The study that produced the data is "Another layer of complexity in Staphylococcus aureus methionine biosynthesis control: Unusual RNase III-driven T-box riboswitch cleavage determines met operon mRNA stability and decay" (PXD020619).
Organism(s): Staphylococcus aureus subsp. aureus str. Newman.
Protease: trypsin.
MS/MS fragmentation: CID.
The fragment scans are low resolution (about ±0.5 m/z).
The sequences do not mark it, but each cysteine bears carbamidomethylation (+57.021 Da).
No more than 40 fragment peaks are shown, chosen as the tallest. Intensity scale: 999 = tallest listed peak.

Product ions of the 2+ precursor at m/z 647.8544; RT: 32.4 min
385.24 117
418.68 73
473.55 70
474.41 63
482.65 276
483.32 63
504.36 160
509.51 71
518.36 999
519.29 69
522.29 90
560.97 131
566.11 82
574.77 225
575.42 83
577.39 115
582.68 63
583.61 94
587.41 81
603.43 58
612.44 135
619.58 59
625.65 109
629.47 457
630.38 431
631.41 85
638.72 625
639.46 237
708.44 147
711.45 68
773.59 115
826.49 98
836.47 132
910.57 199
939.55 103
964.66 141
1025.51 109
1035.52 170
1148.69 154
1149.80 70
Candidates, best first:
1. IRDHWQQALK | near certain
Modifications: none; Calculated monoisotopic mass: 1293.6942 Da; Precursor error: +0.0 ppm; Explained intensity: 51%; Bond coverage: 8 of 9; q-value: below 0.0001; Organism: Staphylococcus aureus; Observed mass: 1293.694 Da; Residues whose order the peaks leave open: I1-R2
Fragment annotation:
b3: 385.24
b6++: 418.68
b4-H2O: 504.36
b8++: 518.36
b4: 522.29
y5: 587.41
precursor-H2O++: 638.72
b5: 708.44
y6: 773.59
b6: 836.47
y7: 910.57
b7: 964.66
y8: 1025.51
b8: 1035.52
b9: 1148.69
b9 isotope: 1149.80